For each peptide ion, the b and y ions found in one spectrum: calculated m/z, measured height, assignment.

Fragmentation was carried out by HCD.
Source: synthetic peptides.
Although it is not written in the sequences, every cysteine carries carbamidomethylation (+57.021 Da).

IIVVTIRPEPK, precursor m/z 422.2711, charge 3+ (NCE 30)
x=147.113 y=7 = y1
x=227.175 y=24 = b2
x=244.166 y=63 = y2
x=420.751 y=16 = y7^2
x=470.285 y=40 = y8^2
x=511.324 y=6 = b9^2
x=519.819 y=77 = y9^2
x=576.361 y=19 = y10^2
x=626.362 y=7 = y5
x=739.446 y=14 = y6
x=840.494 y=100 = y7
x=939.562 y=46 = y8
x=1038.631 y=4 = y9

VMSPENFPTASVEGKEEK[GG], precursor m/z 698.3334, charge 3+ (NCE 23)
x=231.116 y=29 = b2
x=261.156 y=11 = y1
x=318.148 y=20 = b3
x=390.198 y=1 = y2
x=417.204 y=2 = y6^2
x=466.738 y=3 = y7^2
x=510.254 y=3 = y8^2
x=519.241 y=1 = y3
x=545.772 y=2 = y9^2
x=644.823 y=10 = y11^2
x=647.336 y=3 = y4
x=658.286 y=3 = b6
x=704.357 y=18 = y5
x=718.357 y=7 = y12^2
x=775.378 y=4 = y13^2
x=805.355 y=6 = b7
x=833.400 y=25 = y6
x=839.900 y=4 = y14^2
x=888.426 y=73 = y15^2
x=916.922 y=3 = b17^2
x=931.942 y=100 = y16^2
x=997.462 y=8 = y17^2
x=1019.500 y=8 = y8
x=1074.492 y=2 = b10
x=1090.537 y=2 = y9
x=1161.525 y=3 = b11
x=1288.638 y=7 = y11

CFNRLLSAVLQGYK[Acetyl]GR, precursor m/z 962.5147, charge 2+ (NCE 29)
x=175.119 y=72 = y1
x=232.140 y=17 = y2
x=308.106 y=22 = b2
x=578.250 y=84 = b4
x=622.331 y=73 = y5
x=750.389 y=25 = y6
x=804.419 y=24 = b6
x=863.473 y=66 = y7
x=891.451 y=21 = b7
x=1033.579 y=31 = y9
x=1061.556 y=58 = b9
x=1120.611 y=97 = y10
x=1174.640 y=31 = b10
x=1233.695 y=100 = y11
x=1302.699 y=60 = b11
x=1346.779 y=67 = y12
x=1749.911 y=23 = b15

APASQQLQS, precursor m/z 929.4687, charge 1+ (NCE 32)
x=169.097 y=36 = b2
x=234.108 y=18 = y2
x=240.134 y=23 = b3
x=327.166 y=17 = b4
x=455.225 y=60 = b5
x=475.251 y=10 = y4
x=583.283 y=100 = b6
x=696.367 y=71 = b7
x=824.426 y=37 = b8
x=858.432 y=16 = y8

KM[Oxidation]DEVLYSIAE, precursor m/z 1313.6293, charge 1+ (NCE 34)
x=219.098 y=7 = y2
x=276.138 y=20 = b2
x=391.165 y=29 = b3
x=520.207 y=37 = b4
x=582.277 y=6 = y5
x=619.276 y=100 = b5
x=732.360 y=99 = b6
x=895.423 y=71 = b7
x=982.455 y=42 = b8
x=1095.539 y=31 = b9
x=1166.576 y=15 = b10

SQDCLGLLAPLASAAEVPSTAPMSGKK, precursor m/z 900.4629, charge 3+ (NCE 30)
x=147.113 y=3 = y1
x=216.098 y=21 = b2
x=331.125 y=14 = b3
x=332.229 y=2 = y3
x=419.261 y=4 = y4
x=491.155 y=8 = b4
x=502.266 y=12 = y10^2
x=551.800 y=3 = y11^2
x=604.240 y=5 = b5
x=647.354 y=26 = y6
x=661.261 y=3 = b6
x=718.392 y=5 = y7
x=730.874 y=2 = y15^2
x=774.345 y=8 = b7
x=819.439 y=4 = y8
x=871.461 y=25 = y18^2
x=887.429 y=8 = b8
x=906.471 y=6 = y9
x=906.980 y=15 = y19^2
x=958.466 y=12 = b9
x=963.522 y=7 = y20^2
x=1003.524 y=100 = y10
x=1020.064 y=3 = y21^2
x=1048.575 y=11 = y22^2
x=1102.593 y=14 = y11
x=1105.117 y=3 = y23^2
x=1168.603 y=1 = b11
x=1185.132 y=1 = y24^2
x=1231.635 y=14 = y12
x=1239.640 y=1 = b12
x=1242.646 y=3 = y25^2
x=1302.672 y=15 = y13
x=1373.709 y=5 = y14
x=1460.741 y=7 = y15
x=1531.778 y=4 = y16
x=1741.915 y=5 = y18

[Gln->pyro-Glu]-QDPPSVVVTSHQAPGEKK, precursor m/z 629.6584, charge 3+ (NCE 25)
x=147.113 y=3 = y1
x=227.066 y=3 = b2
x=275.208 y=5 = y2
x=324.119 y=24 = b3
x=421.172 y=5 = b4
x=447.743 y=3 = y8^2
x=491.259 y=3 = y9^2
x=508.204 y=8 = b5
x=541.783 y=19 = y10^2
x=558.325 y=8 = y5
x=591.317 y=35 = y11^2
x=607.272 y=5 = b6
x=629.362 y=54 = y6
x=640.852 y=100 = y12^2
x=690.386 y=30 = y13^2
x=706.341 y=5 = b7
x=733.902 y=30 = y14^2
x=782.428 y=92 = y15^2
x=830.954 y=11 = y16^2

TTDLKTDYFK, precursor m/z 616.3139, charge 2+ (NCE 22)
x=147.113 y=45 = y1
x=203.103 y=40 = b2
x=294.181 y=20 = y2
x=318.130 y=60 = b3
x=401.211 y=2 = y6^2
x=431.214 y=29 = b4
x=457.245 y=75 = y3
x=457.753 y=26 = y7^2
x=515.266 y=100 = y8^2
x=559.309 y=8 = b5
x=565.790 y=58 = y9^2
x=572.271 y=12 = y4
x=660.356 y=5 = b6
x=673.319 y=56 = y5
x=775.383 y=64 = b7
x=801.414 y=55 = y6
x=914.498 y=45 = y7
x=938.447 y=22 = b8
x=1029.525 y=72 = y8
x=1085.515 y=43 = b9
x=1130.573 y=3 = y9

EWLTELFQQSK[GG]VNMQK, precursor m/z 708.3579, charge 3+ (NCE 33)
x=147.113 y=35 = y1
x=275.171 y=20 = y2
x=316.129 y=46 = b2
x=406.212 y=19 = y3
x=429.213 y=13 = b3
x=520.255 y=82 = y4
x=530.261 y=15 = b4
x=602.809 y=17 = y9^2
x=619.323 y=65 = y5
x=676.343 y=42 = y10^2
x=732.885 y=30 = y11^2
x=797.406 y=22 = y12^2
x=847.930 y=36 = y13^2
x=861.461 y=34 = y6
x=904.472 y=20 = y14^2
x=948.493 y=100 = y7
x=1076.552 y=66 = y8
x=1204.610 y=37 = y9
x=1351.679 y=30 = y10

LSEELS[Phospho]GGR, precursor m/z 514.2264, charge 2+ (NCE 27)
x=175.119 y=10 = y1
x=201.123 y=80 = b2
x=232.140 y=5 = y2
x=285.126 y=6 = y5^2
x=289.162 y=30 = y3
x=330.166 y=10 = b3
x=349.647 y=3 = y6^2
x=414.168 y=8 = y7^2
x=456.160 y=40 = y4
x=457.684 y=19 = y8^2
x=459.209 y=21 = b4
x=569.244 y=22 = y5
x=572.293 y=2 = b5
x=698.287 y=26 = y6
x=827.329 y=57 = y7
x=914.362 y=100 = y8

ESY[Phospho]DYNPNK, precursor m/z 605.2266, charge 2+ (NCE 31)
x=147.113 y=8 = y1
x=217.082 y=3 = b2
x=261.156 y=15 = y2
x=358.208 y=100 = y3
x=472.251 y=25 = y4
x=540.705 y=7 = y8^2
x=575.138 y=2 = b4
x=635.315 y=17 = y5
x=738.202 y=1 = b5
x=750.342 y=21 = y6
x=852.245 y=1 = b6
x=993.371 y=15 = y7
x=1080.403 y=4 = y8